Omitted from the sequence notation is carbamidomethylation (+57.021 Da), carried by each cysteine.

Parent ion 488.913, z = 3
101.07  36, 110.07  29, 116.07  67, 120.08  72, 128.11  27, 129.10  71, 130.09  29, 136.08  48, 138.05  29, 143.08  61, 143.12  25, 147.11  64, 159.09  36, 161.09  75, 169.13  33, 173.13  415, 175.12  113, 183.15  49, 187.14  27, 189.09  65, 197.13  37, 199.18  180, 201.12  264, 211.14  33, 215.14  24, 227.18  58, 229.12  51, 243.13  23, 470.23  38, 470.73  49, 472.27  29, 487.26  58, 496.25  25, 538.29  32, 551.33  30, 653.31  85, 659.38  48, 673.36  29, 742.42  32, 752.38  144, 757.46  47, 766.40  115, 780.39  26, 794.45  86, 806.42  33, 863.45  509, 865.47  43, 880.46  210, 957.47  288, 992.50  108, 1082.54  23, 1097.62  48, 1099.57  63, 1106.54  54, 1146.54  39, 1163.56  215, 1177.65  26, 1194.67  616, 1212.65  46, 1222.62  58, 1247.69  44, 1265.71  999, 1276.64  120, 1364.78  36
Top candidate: STLGNWM[Oxidation]NEIKR
Estimated confidence: very likely, 90%
Next best: none
Share of listed intensity explained: 16%; Bond coverage: 7 of 11; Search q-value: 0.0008; Precursor neutral mass: 1463.717 Da; Order taken from the database: S1-T2, N8-K11
Assignments: 175.12 = y1; 659.38 = y5; 806.42 = y6; 992.50 = y7; 1106.54 = y8; 1163.56 = y9; 1276.64 = y10; 189.09 = b2; 742.42 = y6-CH4SO; 1099.57 = y9-CH4SO; 1146.54 = y9-NH3; 1212.65 = y10-CH4SO; 161.09 = a2; 159.09 = W immonium

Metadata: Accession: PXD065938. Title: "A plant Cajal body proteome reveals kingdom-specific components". This one is from Nicotiana benthamiana. Conditions of this sample: material: leaf nuclear fractions and isolated Cajal bodies; extract: fluorescence-activated sorted nuclei and particles, crosslink reversed; method: label-free, Orbitrap Exploris 480, top20 HCD; pooled peak list. The proteins underwent trypsin digestion. Peaks come from MaxQuant's processed lists, in which most multiply charged fragments are given as 1+.